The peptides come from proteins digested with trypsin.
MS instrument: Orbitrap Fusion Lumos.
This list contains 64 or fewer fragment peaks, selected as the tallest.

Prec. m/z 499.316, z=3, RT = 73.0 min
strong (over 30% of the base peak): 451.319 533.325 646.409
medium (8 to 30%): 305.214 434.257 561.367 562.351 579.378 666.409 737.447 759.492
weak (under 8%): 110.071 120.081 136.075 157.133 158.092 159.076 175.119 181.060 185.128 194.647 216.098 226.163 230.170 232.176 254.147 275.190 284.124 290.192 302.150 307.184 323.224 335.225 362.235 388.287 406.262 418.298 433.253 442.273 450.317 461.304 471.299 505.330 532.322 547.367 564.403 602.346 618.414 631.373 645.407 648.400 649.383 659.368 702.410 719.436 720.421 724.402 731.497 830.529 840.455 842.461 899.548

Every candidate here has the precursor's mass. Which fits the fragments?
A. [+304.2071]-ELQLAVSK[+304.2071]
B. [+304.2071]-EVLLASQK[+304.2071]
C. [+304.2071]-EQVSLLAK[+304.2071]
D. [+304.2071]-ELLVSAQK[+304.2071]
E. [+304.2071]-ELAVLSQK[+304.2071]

[+304.2071]-EVLLASQK[+304.2071] (B). Matched b and y ions stand at 3 for A, 11 for B, 3 for C, 7 for D and 7 for E.

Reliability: very strong
Fragment ions: internal-LA-CO (157.133), internal-AS (159.076), internal-LA (185.128), internal-SQ (216.098), y1++ (226.163), y2++ (290.192), whole tag (305.214), a1 (406.262), b1 (434.257), y1 (451.319), a2 (505.330), b2 (533.325), y2-H2O (561.367), y2-NH3 (562.351), y2 (579.378), a3 (618.414), b3 (646.409), y3-H2O (648.400), y3-NH3 (649.383), y3 (666.409), y4-H2O (719.436), y4-NH3 (720.421), a4 (731.497), y4 (737.447), b4 (759.492), b5 (830.529), b6-H2O (899.548)